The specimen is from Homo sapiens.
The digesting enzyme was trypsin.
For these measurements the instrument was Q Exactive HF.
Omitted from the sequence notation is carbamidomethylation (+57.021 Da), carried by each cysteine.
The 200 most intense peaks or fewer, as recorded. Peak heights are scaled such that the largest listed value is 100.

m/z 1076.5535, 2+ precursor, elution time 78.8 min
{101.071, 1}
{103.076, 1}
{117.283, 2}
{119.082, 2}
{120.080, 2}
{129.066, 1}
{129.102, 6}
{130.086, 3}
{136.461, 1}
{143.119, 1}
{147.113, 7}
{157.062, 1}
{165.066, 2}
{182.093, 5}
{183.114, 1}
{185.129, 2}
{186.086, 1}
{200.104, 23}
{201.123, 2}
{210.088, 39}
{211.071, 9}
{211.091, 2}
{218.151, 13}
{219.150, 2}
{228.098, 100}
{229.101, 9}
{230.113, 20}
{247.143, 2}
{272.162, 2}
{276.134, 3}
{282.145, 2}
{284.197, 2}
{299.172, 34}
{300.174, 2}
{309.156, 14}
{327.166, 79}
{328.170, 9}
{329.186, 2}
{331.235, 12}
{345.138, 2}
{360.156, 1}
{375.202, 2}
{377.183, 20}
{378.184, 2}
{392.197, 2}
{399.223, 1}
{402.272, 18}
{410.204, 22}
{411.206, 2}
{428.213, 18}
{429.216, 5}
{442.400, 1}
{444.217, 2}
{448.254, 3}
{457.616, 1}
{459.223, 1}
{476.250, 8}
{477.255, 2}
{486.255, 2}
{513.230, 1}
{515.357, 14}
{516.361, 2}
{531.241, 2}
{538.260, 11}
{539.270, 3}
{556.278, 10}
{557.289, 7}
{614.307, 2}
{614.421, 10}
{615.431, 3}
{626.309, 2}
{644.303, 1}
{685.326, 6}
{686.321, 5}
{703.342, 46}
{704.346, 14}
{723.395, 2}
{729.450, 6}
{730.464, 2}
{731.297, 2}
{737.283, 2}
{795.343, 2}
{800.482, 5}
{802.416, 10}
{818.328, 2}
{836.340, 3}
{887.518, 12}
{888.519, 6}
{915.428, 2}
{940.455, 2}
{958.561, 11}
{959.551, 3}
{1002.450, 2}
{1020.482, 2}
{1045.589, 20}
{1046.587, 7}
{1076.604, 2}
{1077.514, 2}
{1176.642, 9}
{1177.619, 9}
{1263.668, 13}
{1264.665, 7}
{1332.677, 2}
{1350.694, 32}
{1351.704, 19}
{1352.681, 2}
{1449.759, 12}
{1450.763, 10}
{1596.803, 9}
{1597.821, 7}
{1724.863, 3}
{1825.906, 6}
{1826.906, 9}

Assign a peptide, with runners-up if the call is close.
{"(ac)-NAVTQFVSSMSASADVLALAK": 0.90}

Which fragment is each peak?
101.07 [imm. Q] | 120.08 [imm. F] | 129.07 [a1] | 129.10 [y1-H2O] | 130.09 [y1-NH3] | 147.11 [y1] | 157.06 [b1] | 185.13 [int(LA)] | 200.10 [a2] | 201.12 [y2-NH3] | 210.09 [b2-H2O] | 211.07 [b2-NH3] | 211.09 [b2-H2O 13C] | 218.15 [y2] | 219.15 [int(FV-CO)] | 228.10 [b2] | 229.10 [b2 13C] | 230.11 [int(TQ)] | 247.14 [int(FV)] | 272.16 [int(AVT)] | 276.13 [int(QF)] | 284.20 [int(VLA)] | 299.17 [a3] | 300.17 [a3 13C] | 309.16 [b3-H2O] | 327.17 [b3] | 328.17 [b3 13C] | 331.24 [y3] | 345.14 [int(ASAD)] | 375.20 [int(QFV)] | 377.18 [int(TQF)] | 378.18 [int(TQF) 13C] | 399.22 [int(ADVL)] | 402.27 [y4] | 410.20 [b4-H2O] | 411.21 [b4-H2O 13C] | 428.21 [b4] | 429.22 [b4 13C] | 476.25 [int(VTQF)] | 477.26 [int(VTQF) 13C] | 515.36 [y5] | 516.36 [y5 13C] | 538.26 [b5-H2O] | 556.28 [b5] | 614.42 [y6] | 685.33 [b6-H2O] | 686.32 [b6-NH3] | 703.34 [b6] | 704.35 [b6 13C] | 729.45 [y7] | 800.48 [y8] | 802.42 [b7] | 887.52 [y9] | 888.52 [y9 13C] | 958.56 [y10] | 1045.59 [y11] | 1046.59 [y11 13C] | 1176.64 [y12] | 1263.67 [y13] | 1264.67 [y13 13C] | 1332.68 [y14-H2O] | 1350.69 [y14] | 1351.70 [y14 13C] | 1449.76 [y15] | 1450.76 [y15 13C] | 1724.86 [y17]

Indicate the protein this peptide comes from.
Putative cytochrome b-c1 complex subunit Rieske-like protein 1 (UQCRFS1P1, P0C7P4), residues 140 to 160 (other genes whose proteins hold it: 1).